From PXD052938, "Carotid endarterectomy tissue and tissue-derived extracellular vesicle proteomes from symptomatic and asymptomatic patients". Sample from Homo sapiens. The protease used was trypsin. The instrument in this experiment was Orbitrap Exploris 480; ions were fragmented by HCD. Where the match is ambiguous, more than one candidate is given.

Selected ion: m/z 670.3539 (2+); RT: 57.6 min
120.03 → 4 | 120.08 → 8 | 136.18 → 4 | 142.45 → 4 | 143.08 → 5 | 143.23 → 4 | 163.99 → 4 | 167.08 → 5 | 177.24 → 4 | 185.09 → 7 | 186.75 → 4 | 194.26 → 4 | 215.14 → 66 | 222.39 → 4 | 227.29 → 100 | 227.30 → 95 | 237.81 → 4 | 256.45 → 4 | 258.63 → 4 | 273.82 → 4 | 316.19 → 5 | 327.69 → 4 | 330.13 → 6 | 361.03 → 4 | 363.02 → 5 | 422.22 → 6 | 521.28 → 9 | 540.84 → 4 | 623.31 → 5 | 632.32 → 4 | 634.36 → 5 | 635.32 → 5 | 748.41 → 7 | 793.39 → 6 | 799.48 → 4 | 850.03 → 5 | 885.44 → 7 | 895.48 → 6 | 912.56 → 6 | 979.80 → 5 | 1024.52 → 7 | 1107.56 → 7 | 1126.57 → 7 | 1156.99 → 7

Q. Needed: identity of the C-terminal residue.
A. Valine, symbol V.

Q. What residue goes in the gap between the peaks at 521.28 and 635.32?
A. Gap of 114.04 observed, consistent with residue mass 114.04 for asparagine (N).

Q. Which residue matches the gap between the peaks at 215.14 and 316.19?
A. Observed difference: 101.05. Matching residue: threonine (T). Residue mass: 101.05.

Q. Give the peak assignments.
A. 215.14 (y2 +PV) | 316.19 (y3 +T) | 422.22 (b4) | 521.28 (b5 +V) | 635.32 (b6 +N) | 748.41 (b7 +L) | 895.48 (b8 +F) | 1024.52 (b9 +E) | 1107.56 (b10-H2O) | 120.08 (imm F)

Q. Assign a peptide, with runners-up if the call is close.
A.
- NAVHVNLFETPV, 99%

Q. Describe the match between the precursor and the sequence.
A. With a calculated m/z of 670.3539, the error comes to 0.0 ppm.

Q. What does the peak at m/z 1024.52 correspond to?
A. m/z 1024.52 is identified as b9, representing the first 9 residues (NAVHVNLFE), charge 1+.

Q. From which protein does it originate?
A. Lactadherin (MFGE8, Q08431), residues 189 to 200.

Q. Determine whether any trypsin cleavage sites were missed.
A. Count: 0.